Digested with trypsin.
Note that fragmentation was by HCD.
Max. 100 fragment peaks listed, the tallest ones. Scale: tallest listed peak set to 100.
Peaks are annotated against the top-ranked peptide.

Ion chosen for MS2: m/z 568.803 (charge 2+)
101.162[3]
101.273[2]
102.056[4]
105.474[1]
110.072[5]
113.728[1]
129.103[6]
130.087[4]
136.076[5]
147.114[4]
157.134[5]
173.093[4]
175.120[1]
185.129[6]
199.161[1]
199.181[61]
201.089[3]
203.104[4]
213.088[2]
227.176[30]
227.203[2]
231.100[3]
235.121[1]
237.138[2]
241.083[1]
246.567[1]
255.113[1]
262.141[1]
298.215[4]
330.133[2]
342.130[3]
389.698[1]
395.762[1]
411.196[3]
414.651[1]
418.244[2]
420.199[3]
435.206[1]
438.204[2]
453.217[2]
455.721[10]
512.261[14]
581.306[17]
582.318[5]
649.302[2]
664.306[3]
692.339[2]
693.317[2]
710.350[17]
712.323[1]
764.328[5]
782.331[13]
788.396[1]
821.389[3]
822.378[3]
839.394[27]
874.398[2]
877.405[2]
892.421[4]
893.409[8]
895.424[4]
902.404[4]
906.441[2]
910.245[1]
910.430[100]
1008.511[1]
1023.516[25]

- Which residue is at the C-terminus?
  Lysine, written K.

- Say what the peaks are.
  147.11 y1, 262.14 y2, 418.24 y3, 581.31 y4, 710.35 y5, 839.39 y6, 420.20 y6 2+, 910.43 y7, 455.72 y7 2+, 1023.52 y8, 512.26 y8 2+, 227.18 b2, 298.22 b3, 129.10 y1-H2O, 130.09 y1-NH3, 692.34 y5-H2O, 693.32 y5-NH3, 821.39 y6-H2O, 411.20 y6-H2O 2+, 892.42 y7-H2O, 893.41 y7-NH3, 199.18 a2, 157.13 LA-CO internal, 173.09 AE-CO internal, 185.13 LA internal, 201.09 AE internal, 330.13 AEE internal, 102.06 imm. E, 136.08 imm. Y

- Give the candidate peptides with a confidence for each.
  ILAEEYRDK
Reliability: 0.99

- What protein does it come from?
  Hexaprenyl pyrophosphate synthase, mitochondrial (COQ1, P18900), residues 435 to 443.

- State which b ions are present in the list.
  b2 and b3.

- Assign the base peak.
  The peak at m/z 910.430 is assigned to y7, which represents the last 7 residues (AEEYRDK), charge 1+.

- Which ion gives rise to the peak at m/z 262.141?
  At m/z 262.141: y2, corresponding to the last 2 residues (DK), charge 1+.